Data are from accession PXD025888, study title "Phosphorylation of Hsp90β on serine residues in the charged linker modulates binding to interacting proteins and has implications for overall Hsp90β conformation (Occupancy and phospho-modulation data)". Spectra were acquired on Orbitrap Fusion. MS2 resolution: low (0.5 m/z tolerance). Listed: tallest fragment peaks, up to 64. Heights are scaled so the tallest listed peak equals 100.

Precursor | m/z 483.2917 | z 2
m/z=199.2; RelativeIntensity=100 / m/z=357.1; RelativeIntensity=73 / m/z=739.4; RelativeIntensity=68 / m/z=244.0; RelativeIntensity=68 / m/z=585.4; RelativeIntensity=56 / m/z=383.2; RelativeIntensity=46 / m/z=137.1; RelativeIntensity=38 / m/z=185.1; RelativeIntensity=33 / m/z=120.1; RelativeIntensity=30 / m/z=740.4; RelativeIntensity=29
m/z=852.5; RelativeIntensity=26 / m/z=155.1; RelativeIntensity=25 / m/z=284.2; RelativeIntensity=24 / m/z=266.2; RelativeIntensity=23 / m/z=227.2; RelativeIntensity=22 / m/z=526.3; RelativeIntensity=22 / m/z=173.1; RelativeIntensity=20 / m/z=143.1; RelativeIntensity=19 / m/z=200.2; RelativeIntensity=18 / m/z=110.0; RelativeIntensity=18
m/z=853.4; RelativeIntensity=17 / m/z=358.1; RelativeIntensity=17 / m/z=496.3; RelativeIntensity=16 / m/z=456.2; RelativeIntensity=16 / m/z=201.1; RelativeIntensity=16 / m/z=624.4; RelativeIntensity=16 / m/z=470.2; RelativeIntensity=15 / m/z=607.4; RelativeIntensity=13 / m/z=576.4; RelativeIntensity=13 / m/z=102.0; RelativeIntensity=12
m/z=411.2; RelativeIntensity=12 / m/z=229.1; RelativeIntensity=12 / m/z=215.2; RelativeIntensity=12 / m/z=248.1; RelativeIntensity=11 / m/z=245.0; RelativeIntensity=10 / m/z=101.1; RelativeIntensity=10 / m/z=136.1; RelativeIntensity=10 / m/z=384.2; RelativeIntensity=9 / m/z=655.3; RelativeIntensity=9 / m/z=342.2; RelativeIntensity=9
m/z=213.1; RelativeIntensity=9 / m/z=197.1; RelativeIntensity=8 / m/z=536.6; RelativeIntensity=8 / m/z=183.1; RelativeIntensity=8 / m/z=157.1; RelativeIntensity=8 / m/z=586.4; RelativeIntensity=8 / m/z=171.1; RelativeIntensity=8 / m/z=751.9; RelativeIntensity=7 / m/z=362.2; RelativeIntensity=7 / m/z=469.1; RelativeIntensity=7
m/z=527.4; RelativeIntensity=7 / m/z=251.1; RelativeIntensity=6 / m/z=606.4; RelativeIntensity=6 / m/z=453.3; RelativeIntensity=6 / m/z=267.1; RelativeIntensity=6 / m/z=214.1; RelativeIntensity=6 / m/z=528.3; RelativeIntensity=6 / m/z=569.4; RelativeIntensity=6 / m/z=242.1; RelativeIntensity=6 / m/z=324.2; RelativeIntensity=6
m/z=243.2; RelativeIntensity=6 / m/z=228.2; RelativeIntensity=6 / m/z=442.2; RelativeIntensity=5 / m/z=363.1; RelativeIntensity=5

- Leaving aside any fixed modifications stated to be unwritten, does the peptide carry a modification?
  Yes, the peptide is modified: a heavy SILAC label on K8.

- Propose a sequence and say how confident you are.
  LLDQIVEK[+8.0142]
Assignment confidence: 99%

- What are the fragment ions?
  m/z 199.2: a2
m/z 739.4: y6
m/z 383.2: y3
m/z 137.1: y1-H2O
m/z 740.4: y6 isotope
m/z 852.5: y7
m/z 155.1: y1
m/z 284.2: y2
m/z 266.2: y2-H2O
m/z 227.2: b2
m/z 853.4: y7 isotope
m/z 496.3: y4
m/z 624.4: y5
m/z 470.2: b4
m/z 607.4: y5-NH3
m/z 384.2: y3 isotope
m/z 342.2: b3
m/z 606.4: y5-H2O
m/z 453.3: b4-NH3
m/z 324.2: b3-H2O
m/z 442.2: a4